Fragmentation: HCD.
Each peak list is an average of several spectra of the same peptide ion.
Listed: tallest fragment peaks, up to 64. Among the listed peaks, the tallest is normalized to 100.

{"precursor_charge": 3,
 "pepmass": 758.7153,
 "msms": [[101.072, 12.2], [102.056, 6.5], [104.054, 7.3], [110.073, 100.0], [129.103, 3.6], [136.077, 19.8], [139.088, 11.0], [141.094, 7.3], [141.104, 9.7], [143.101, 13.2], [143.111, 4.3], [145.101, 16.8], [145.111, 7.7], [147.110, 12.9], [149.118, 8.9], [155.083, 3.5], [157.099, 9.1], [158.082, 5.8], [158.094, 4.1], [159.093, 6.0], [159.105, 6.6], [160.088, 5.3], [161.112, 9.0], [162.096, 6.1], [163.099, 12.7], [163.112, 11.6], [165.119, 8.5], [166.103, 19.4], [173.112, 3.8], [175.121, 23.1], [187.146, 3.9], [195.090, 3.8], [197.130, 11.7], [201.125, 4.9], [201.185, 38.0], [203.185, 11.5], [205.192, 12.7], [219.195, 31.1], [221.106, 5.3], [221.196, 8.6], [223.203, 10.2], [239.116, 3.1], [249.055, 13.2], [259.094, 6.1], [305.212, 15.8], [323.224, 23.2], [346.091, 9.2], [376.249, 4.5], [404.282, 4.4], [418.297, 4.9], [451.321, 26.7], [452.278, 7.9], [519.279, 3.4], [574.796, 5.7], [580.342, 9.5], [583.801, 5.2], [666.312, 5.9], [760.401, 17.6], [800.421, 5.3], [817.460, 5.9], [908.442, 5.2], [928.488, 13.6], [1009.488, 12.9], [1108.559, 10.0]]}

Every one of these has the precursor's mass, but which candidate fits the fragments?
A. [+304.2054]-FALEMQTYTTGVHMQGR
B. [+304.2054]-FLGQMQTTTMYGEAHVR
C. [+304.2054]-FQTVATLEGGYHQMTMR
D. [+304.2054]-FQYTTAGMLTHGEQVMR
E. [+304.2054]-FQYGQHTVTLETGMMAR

The peptide is [+304.2054]-FQYGQHTVTLETGMMAR (E).

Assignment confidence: 0.99
Peak assignments:
| m/z | ion |
|---|---|
| 101.072 | Q immonium |
| 102.056 | E immonium |
| 104.054 | M immonium |
| 110.073 | H immonium |
| 136.077 | Y immonium |
| 158.094 | y1-NH3 |
| 175.121 | y1 |
| 305.212 | whole tag |
| 452.278 | b1 |
| 574.796 | b7-H2O++ |
| 580.342 | b2 |
| 583.801 | b7++ |
| 666.312 | y6 |
| 800.421 | b4 |
| 908.442 | y8 |
| 928.488 | b5 |
| 1009.488 | y9 |
| 1108.559 | y10 |